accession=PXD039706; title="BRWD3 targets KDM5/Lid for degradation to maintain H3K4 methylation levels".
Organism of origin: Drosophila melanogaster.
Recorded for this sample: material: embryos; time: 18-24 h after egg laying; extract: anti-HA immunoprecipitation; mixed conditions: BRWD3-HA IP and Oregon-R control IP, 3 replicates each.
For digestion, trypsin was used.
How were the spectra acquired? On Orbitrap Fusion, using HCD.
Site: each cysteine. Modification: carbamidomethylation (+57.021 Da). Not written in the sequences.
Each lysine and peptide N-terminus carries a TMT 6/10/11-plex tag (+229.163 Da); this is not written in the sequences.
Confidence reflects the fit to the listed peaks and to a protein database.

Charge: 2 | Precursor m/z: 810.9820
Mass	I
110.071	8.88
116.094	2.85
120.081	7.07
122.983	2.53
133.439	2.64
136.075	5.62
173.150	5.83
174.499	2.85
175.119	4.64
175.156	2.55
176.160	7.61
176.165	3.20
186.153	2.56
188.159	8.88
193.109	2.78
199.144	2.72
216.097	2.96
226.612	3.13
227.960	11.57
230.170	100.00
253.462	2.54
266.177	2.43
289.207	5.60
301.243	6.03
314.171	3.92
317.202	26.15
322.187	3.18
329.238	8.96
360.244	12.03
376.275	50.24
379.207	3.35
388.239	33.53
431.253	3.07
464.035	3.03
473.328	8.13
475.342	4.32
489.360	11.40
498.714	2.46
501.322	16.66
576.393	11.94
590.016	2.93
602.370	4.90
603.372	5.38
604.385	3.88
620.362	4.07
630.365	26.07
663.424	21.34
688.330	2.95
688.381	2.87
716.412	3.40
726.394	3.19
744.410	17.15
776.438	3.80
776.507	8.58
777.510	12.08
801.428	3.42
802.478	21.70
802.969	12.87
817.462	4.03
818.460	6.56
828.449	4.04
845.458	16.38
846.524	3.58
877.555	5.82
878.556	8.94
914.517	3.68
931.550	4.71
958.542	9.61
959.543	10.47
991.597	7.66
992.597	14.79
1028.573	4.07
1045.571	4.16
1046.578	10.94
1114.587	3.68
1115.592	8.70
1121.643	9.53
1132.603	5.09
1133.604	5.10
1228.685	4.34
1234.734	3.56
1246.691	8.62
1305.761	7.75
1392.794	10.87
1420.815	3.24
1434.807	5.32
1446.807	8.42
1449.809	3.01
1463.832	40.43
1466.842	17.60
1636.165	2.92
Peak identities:
ion	m/z
NT internal	216.097
tag ion	230.170
a1+	289.207
ALE internal	314.171
b1+	317.202
a2+	360.244
y1+	376.275
b2+	388.239
a3+	473.328
y2+	489.360
b3+	501.322
y3+	576.393
a4+	602.370
b4+	630.365
y4+	663.424
a5+	716.412
b5-H2O+	726.394
b5+	744.410
y5+	776.507
a6+	817.462
b6+	845.458
y6+	877.555
b7+	958.542
b7+ isotope	959.543
y7+	991.597
b8+	1045.571
b9-H2O+	1114.587
b9+	1132.603
b9+ isotope	1133.604
Candidate peptides:
  SALENTLSSLK (confidence 99%)
Modified residues: only the fixed ones; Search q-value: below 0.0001; Protein: Aldo-keto reductase 1B (Ar1, M9PF61); Species: Drosophila melanogaster; Observed mass: 1619.949 Da; Order not fixed by the main ion series: none